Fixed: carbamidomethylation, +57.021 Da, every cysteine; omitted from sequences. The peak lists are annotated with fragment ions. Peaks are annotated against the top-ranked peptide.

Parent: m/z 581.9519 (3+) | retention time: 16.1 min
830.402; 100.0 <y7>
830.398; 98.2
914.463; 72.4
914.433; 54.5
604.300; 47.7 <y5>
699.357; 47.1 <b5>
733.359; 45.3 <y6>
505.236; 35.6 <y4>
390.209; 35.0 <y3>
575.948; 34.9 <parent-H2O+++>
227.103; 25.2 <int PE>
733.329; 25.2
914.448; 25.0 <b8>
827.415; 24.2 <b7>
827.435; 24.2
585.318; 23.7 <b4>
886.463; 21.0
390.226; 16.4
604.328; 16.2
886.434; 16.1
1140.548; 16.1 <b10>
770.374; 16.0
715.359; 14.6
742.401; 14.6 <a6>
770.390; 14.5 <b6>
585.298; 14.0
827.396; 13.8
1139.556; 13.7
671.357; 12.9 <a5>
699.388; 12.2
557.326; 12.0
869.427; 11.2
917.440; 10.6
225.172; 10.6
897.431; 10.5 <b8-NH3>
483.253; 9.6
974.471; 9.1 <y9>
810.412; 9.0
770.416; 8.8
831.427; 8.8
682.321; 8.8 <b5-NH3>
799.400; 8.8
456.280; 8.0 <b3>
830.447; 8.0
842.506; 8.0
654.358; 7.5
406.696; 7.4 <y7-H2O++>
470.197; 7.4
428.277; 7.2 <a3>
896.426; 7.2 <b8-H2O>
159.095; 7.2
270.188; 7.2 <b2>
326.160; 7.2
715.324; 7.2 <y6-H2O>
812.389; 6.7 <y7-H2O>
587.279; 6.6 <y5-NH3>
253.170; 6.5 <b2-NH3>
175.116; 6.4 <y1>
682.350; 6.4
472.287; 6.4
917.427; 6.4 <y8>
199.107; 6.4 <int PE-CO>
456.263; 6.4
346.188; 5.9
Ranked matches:
- RLWENAGSPEVDTNR | 99%
Mods: none | Molecular formula: C73H114N24O26 | Matched intensity: 51% | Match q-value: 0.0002 | Observed mass: 1742.834 Da | Stretches of unproven order: R1-L2, T13-N14

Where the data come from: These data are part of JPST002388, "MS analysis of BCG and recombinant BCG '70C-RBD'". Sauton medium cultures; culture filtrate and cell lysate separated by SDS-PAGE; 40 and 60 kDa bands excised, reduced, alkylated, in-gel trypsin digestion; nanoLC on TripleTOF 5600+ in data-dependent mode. Conditions of this sample: organism: Mycobacterium bovis BCG; medium: Sauton medium; extract: SDS-PAGE gel band, in-gel trypsin digest. The proteins were cleaved with trypsin. The experiment used TripleTOF 5600 as its mass spectrometer.